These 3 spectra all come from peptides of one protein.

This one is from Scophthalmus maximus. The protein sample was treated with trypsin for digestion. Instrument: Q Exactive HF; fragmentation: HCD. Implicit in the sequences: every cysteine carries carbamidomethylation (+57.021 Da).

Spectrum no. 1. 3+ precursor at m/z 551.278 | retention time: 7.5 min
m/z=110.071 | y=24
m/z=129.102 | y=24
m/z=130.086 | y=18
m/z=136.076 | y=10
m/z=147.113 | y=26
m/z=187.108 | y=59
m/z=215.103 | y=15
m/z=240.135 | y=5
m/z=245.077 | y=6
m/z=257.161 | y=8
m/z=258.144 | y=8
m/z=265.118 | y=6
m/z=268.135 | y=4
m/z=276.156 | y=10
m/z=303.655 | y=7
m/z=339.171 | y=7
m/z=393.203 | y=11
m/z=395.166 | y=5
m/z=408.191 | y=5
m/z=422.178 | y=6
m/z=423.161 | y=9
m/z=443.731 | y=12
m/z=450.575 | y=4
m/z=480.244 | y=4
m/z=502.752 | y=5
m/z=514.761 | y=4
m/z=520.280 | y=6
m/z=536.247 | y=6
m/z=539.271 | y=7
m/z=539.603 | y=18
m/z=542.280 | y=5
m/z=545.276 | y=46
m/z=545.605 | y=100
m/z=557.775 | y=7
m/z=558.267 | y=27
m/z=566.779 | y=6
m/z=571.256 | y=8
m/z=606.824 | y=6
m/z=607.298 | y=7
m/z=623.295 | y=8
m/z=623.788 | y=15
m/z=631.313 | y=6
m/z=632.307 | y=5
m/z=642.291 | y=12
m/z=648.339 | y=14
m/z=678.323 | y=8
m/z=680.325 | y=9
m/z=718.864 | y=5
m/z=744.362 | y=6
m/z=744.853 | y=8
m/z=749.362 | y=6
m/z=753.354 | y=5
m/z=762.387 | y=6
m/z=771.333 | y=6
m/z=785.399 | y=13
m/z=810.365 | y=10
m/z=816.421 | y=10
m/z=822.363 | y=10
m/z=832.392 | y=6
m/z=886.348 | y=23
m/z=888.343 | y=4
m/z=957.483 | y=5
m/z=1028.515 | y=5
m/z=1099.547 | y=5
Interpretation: QSSHLAAATHQMIEK (99%)
Peaks accounted for:
  110.071 imm H
  129.102 y_1-H2O
  130.086 y_1-NH3
  147.113 y_1
  258.144 y_2-H2O
  268.135 b_5-H2O^2
  276.156 y_2
  303.655 b_6-H2O^2
  339.171 b_7-H2O^2
  393.203 y_6^2
  422.178 b_4-H2O
  423.161 b_4-NH3
  443.731 y_7^2
  450.575 y_12^3
  502.752 b_10^2
  514.761 y_9^2
  520.280 y_4
  536.247 b_5-NH3
  545.276 prec-H2O^3
  545.605 prec-NH3^3
  557.775 b_11-H2O^2
  558.267 b_11-NH3^2
  566.779 b_11^2
  606.824 y_11^2
  623.295 b_12-H2O^2
  623.788 b_12-NH3^2
  631.313 y_5-NH3
  632.307 b_12^2
  648.339 y_5
  678.323 b_7-NH3
  680.325 b_13-NH3^2
  718.864 y_13^2
  744.362 b_14-H2O^2
  744.853 b_14-NH3^2
  749.362 b_8-NH3
  753.354 b_14^2
  762.387 y_14^2
  785.399 y_6
  957.483 y_8
  1028.515 y_9
  1099.547 y_10
Probably mixed in: DVDEAYM[+15.9949]NK [z=2] - b_2 215.103, y_3 408.191, y_4 571.256, y_5 642.291, y_6 771.333

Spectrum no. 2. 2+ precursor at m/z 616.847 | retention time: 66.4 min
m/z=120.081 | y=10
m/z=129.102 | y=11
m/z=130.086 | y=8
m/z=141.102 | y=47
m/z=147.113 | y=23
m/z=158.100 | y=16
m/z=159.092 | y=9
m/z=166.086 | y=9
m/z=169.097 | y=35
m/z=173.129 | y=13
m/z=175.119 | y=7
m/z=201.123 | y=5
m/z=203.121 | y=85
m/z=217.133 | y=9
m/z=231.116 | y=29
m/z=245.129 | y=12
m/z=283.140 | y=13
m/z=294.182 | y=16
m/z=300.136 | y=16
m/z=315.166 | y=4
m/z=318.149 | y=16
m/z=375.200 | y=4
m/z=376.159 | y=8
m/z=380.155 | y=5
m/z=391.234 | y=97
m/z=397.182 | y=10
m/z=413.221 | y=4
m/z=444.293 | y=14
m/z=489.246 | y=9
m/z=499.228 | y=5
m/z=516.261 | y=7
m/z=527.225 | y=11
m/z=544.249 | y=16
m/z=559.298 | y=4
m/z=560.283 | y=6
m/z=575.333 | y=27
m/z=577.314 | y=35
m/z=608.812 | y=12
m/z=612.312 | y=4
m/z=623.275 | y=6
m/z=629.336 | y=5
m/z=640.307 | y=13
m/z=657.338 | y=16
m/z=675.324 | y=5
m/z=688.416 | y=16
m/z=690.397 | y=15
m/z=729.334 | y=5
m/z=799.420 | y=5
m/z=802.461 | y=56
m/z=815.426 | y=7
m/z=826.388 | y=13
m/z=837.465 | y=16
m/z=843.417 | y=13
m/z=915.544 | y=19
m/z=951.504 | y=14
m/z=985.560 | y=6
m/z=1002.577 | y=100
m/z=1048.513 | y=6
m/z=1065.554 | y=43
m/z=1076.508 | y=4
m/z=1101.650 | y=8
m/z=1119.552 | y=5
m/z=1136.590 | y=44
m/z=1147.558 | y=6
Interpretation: MVSINLMGVIR (99%)
Peaks accounted for:
  175.119 y_1
  203.121 a_2
  231.116 b_2
  300.136 b_3-H2O
  315.166 int(SIN)
  318.149 b_3
  413.221 b_4-H2O
  444.293 y_4
  575.333 y_5
  688.416 y_6
  802.461 y_7
  915.544 y_8
  1002.577 y_9
  1101.650 y_10

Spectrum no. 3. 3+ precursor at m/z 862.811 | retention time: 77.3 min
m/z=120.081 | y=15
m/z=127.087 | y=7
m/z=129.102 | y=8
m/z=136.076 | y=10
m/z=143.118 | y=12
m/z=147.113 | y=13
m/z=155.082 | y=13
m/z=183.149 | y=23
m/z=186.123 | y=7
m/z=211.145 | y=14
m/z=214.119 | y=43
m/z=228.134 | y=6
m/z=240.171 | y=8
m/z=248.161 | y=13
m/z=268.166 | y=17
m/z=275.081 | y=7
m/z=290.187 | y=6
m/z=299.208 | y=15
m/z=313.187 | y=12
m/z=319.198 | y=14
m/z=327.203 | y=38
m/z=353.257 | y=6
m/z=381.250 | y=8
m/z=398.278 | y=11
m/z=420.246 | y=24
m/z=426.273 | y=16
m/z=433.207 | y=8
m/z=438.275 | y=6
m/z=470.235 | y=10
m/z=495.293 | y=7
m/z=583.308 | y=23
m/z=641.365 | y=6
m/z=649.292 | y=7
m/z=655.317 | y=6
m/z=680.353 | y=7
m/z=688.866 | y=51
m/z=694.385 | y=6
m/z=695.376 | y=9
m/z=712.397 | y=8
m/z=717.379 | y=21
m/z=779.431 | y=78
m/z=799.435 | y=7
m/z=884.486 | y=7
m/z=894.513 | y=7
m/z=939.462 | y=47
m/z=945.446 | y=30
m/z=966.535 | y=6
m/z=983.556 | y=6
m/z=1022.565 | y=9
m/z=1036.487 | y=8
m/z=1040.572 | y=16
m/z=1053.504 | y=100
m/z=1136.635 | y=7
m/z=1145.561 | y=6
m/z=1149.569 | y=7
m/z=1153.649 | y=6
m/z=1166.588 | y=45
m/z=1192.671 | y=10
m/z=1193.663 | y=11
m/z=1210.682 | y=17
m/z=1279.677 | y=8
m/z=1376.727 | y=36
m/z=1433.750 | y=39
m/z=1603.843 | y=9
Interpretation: GGVIVNTASLAGLGPLLNCPVYTATK (90%)
Peaks accounted for:
  127.087 int(GP-CO)
  129.102 y_1-H2O
  136.076 imm Y
  147.113 y_1
  155.082 int(GP)
  183.149 int(PL-CO)
  186.123 a_3
  211.145 int(PL)
  214.119 b_3
  228.134 int(LN)
  248.161 y_2
  268.166 int(LGP)
  275.081 int(NC)
  299.208 a_4
  319.198 y_3
  327.203 b_4
  381.250 int(LGPL)
  398.278 a_5
  420.246 y_4
  426.273 b_5
  438.275 int(PLLN)
  470.235 y_8^2
  583.308 y_5
  641.365 b_7
  680.353 y_12-NH3^2
  688.866 y_12^2
  694.385 b_8-H2O
  695.376 b_8-NH3
  712.397 b_8
  717.379 y_13^2
  779.431 y_7
  799.435 b_9
  894.513 b_10-H2O
  939.462 y_8
  966.535 b_11-NH3
  983.556 b_11
  1022.565 b_12-H2O
  1036.487 y_9-NH3
  1040.572 b_12
  1053.504 y_9
  1136.635 b_13-NH3
  1149.569 y_10-NH3
  1153.649 b_13
  1166.588 y_10
  1192.671 b_14-H2O
  1193.663 b_14-NH3
  1210.682 b_14
  1279.677 y_11
  1376.727 y_12
  1433.750 y_13
  1603.843 y_15

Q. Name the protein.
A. 15-hydroxyprostaglandin dehydrogenase [NAD(+)] (zgc:56585, A0A2U9B7U9).

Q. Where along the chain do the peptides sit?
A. MVSINLMGVIR (103-113), GGVIVNTASLAGLGPLLNCPVYTATK (130-155), QSSHLAAATHQMIEK (200-214).

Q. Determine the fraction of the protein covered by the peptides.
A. In residues: 52 of 258, or 20%.